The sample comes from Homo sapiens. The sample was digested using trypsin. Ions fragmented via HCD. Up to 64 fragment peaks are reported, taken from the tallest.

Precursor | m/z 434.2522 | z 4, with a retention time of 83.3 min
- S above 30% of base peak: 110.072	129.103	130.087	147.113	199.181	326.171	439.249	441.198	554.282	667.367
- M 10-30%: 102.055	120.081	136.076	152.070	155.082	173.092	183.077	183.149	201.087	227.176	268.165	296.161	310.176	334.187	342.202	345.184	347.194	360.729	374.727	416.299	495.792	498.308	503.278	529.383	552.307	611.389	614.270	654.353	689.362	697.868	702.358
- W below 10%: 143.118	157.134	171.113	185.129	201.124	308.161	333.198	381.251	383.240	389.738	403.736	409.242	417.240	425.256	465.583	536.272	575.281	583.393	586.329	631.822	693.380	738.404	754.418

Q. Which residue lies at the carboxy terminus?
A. K, that is, lysine.

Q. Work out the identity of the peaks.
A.
  147.113 y(1)
  383.240 y(3)
  702.358 y(6)
  296.161 y(8)+++
  654.353 y(11)++
  697.868 y(12)++
  465.583 y(12)+++
  754.418 y(13)++
  503.278 y(13)+++
  227.176 b(2)
  360.729 b(6)++
  129.103 y(1)-H2O
  130.087 y(1)-NH3
  689.362 y(12)-NH3++
  667.367 b(12)-H2O++
  199.181 a(2)
  110.072 H immonium
  120.081 F immonium

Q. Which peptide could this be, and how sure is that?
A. IILSHRQALFGDHVK
Confidence: confident, 99%

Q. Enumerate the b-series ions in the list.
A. b2 and b6.

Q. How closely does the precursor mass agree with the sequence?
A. Theory gives m/z 434.2507; the error is then +3.5 ppm.

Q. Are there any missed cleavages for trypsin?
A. 1 (after R6).

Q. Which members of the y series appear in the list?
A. y1, y3, y6, y8, y11, y12 and y13.